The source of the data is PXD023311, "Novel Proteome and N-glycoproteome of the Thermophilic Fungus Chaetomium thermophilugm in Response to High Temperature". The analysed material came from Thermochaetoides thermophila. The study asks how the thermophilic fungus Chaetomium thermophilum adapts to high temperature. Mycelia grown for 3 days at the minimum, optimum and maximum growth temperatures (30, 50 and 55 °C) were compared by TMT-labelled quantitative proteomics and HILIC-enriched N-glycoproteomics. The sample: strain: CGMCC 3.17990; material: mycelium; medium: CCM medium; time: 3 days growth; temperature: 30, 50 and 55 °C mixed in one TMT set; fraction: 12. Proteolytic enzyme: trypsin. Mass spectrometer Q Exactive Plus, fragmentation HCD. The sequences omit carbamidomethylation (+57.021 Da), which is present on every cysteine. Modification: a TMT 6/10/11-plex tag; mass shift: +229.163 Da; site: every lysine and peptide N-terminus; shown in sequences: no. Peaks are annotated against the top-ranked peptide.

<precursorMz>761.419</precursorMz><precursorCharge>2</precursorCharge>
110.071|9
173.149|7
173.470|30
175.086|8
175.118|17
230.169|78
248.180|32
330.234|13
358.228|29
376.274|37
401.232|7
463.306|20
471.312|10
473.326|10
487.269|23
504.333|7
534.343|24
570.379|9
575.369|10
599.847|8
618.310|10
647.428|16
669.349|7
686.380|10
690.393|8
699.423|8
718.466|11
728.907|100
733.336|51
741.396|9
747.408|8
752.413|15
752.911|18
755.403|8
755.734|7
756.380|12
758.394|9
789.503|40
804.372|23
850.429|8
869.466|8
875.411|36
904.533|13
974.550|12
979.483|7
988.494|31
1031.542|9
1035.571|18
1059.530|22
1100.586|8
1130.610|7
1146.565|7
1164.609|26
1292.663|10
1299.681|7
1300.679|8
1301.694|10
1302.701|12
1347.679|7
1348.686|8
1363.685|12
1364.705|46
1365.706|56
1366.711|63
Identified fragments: 376.274 [y1], 463.306 [y2], 534.343 [y3], 647.428 [y4], 718.466 [y5], 789.503 [y6], 904.533 [y7], 1035.571 [y8], 1164.609 [y9], 358.228 [b1], 487.269 [b2], 618.310 [b3], 733.336 [b4], 804.372 [b5], 875.411 [b6], 988.494 [b7], 1059.530 [b8], 1146.565 [b9], 330.234 [a1], 1031.542 [a8], 752.413 [prec-H2O++], 752.911 [prec-NH3++], 230.169 [intact tag]
Candidates, best first:
1. QEMDAALASK - secure
Molecular formula: C59[13C]8H114N14[15N]2O21S
Calculated mass: 1520.8274 Da
Explained intensity: 47%
Bonds covered: 9 of 9
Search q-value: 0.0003